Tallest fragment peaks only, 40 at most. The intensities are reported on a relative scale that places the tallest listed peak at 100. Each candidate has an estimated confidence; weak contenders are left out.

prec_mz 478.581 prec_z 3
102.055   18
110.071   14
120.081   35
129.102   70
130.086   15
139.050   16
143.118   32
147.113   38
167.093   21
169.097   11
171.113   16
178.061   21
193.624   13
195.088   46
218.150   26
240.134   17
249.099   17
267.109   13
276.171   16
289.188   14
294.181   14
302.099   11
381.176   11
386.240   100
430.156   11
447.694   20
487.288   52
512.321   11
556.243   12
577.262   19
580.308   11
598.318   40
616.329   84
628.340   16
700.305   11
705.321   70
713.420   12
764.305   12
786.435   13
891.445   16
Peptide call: FKADDAGLETPAAK
Match probability: 99%
Formula: C63H100N16O22 | Calculated monoisotopic mass: 1432.7198 Da | Share of listed intensity explained: 70% | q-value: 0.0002 | Protein match: ATP-binding protein (NCAV_1017, A0A2K5ARH3) | Residues: 927-940 | Measured neutral mass: 1432.721 Da | Residues the ladder does not order: F1-K2, A3-D5
Marked peaks:
102.055   18 [imm. E]
110.071   14 [n/a]
120.081   35 [imm. F]
129.102   70 [y1-H2O]
130.086   15 [y1-NH3]
139.050   16 [n/a]
143.118   32 [int. GL-CO]
147.113   38 [y1]
167.093   21 [n/a]
169.097   11 [int. PA]
171.113   16 [int. GL]
178.061   21 [n/a]
193.624   13 [y4²⁺]
195.088   46 [n/a]
218.150   26 [y2]
240.134   17 [int. PAA]
249.099   17 [n/a]
267.109   13 [n/a]
276.171   16 [b2]
289.188   14 [y3]
294.181   14 [n/a]
302.099   11 [int. ADD]
381.176   11 [n/a]
386.240   100 [y4]
430.156   11 [n/a]
447.694   20 [n/a]
487.288   52 [y5]
512.321   11 [n/a]
556.243   12 [n/a]
577.262   19 [b5]
580.308   11 [n/a]
598.318   40 [y6-H2O]
616.329   84 [y6]
628.340   16 [n/a]
700.305   11 [n/a]
705.321   70 [b7]
713.420   12 [n/a]
764.305   12 [n/a]
786.435   13 [y8]
891.445   16 [n/a]

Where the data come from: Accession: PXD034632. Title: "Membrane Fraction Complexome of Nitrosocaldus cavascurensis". Organism: Candidatus Nitrosocaldus cavascurensis. Experimental condition: material: cell membrane fraction; medium: freshwater medium with 1 mM ammonium chloride and 1 mM pyruvate; setting: bioreactor batch culture at 68 °C, pH 7.0; extract: n-dodecyl-beta-D-maltoside solubilized membrane proteins, blue-native PAGE gel bands. The protease here was trypsin. Instrument for these spectra: Q Exactive HF. Fragment m/z values are singly charged equivalents where a charge could be assigned, and as recorded otherwise.